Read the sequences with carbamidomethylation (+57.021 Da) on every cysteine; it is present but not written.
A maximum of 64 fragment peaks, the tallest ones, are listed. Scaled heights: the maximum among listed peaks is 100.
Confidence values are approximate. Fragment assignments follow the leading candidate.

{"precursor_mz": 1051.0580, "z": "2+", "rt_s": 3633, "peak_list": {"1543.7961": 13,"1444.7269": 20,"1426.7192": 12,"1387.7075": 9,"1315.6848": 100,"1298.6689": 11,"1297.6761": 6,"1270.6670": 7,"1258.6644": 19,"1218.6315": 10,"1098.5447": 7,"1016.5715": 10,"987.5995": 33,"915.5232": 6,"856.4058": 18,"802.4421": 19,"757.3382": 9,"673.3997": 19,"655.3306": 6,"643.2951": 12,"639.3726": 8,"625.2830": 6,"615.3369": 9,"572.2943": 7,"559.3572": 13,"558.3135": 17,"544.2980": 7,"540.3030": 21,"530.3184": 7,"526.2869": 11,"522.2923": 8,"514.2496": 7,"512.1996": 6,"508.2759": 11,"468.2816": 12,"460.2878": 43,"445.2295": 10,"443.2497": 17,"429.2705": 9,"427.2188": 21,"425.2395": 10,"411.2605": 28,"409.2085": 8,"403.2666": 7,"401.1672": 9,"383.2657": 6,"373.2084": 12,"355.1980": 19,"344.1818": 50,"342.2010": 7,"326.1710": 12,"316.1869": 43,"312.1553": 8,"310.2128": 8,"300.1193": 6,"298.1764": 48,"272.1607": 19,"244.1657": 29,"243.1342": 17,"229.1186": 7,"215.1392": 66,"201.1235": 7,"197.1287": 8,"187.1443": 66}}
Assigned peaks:
b2+: 215.1392
b3+: 316.1869
b4+: 429.2705
b5+: 558.3135
b2-H2O+: 197.1287
b3-H2O+: 298.1764
b4-H2O+: 411.2605
b5-H2O+: 540.3030
b6-H2O+: 639.3726
a2+: 187.1443
a5+: 530.3184
internal EV-CO: 201.1235
internal EV: 229.1186
internal LE: 243.1342
internal PSD: 300.1193
internal VEP: 326.1710
internal LEV: 342.2010
internal TLE: 344.1818
internal PSDT: 401.1672
internal TLEV: 443.2497
internal PSDTI: 514.2496
internal PSDTIE: 643.2951
Candidate peptides:
  TITLEVEPSDTIEN[Deamidated]VKAKI	fairly high
Modifications: deamidation on N14 | Formula: C92H157N21O34 | Bond coverage: 4 of 18 | Measured neutral mass: 2100.101 Da | Residues the ladder does not order: T1-I2, V6-I19

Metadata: Taxon: Homo sapiens. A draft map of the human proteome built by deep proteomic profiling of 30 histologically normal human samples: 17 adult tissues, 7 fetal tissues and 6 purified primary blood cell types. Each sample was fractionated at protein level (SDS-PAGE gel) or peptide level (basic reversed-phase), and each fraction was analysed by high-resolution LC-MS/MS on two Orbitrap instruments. Experimental condition: clinical group: histologically normal; time: fetal; material: brain; extract: basic reversed-phase peptide fractionation; method: basic reversed-phase fractionation, LTQ Orbitrap Elite; fraction: 14. Precursor fragmentation: HCD.